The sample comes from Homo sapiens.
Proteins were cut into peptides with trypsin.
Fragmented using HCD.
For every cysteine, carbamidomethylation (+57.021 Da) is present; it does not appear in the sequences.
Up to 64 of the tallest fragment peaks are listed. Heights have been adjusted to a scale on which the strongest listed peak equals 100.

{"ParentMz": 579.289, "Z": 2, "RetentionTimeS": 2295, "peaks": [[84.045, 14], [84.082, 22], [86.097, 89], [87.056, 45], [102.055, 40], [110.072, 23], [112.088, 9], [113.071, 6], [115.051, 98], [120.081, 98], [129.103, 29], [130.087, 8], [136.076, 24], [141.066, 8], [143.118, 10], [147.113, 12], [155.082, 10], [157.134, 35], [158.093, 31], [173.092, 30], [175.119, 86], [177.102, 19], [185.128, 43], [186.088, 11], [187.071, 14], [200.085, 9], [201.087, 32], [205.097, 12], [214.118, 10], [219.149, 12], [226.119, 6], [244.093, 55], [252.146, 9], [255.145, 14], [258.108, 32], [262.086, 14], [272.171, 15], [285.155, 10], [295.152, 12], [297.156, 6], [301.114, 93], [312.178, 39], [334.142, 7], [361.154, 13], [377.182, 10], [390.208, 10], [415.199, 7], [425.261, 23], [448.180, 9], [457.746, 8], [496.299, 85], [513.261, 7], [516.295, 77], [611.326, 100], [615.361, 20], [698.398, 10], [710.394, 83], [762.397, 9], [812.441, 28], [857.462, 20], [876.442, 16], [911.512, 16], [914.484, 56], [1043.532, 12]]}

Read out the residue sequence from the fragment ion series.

The precursor at m/z 579.289, charge 2+, has a neutral mass of 1156.563 Da.

y ladder from the C-terminus, baseline water + proton = 19.018:
y1 175.119: +156.101 = R
y2 312.178: +137.059 = H
y3 425.261: +113.083 = L/I
y4 496.299: +71.038 = A
y5 611.326: +115.027 = D
y6 710.394: +99.068 = V
y7 857.462: +147.068 = F
y8 914.484: +57.022 = G
y9 1043.532: +129.048 = E
End of the y ladder to MH+: 114.04 = a mass that would fit N, or G + G

b series, N-terminal residue first, counted from a proton (1.007):
b? 115.051: +114.044 = a mass that would fit N, or G + G
b? 244.093: +129.042 = E
b? 301.114: +57.021 = G
b? 448.180: +147.066 = F

These singly charged ions give only part of the sequence: [gap 114.044]EGFVDALHR. I and L are not distinguished.

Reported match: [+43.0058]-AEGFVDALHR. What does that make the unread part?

114.044 = [+43.0058]-A (calculated 114.043)
Whole peptide: calculated 1156.563 Da, measured 1156.563.

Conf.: 0.99
Identified fragments:
611.33 y5
115.05 b1
120.08 imm F
301.11 b3
86.10 imm L/I
175.12 y1
496.30 y4
710.39 y6
914.48 y8
244.09 b2
87.06 a1
185.13 internal AL
102.06 imm E
312.18 y2
157.13 internal AL-28
158.09 y1-17
425.26 y3
110.07 imm H
857.46 y7
177.10 internal GF-28
187.07 internal EG
84.05 imm E-18
1043.53 y9
205.10 internal GF
295.15 y2-17
112.09 imm R-17
448.18 b4
457.75 y8(2+)
513.26 y9-18(2+)
334.14 internal EGF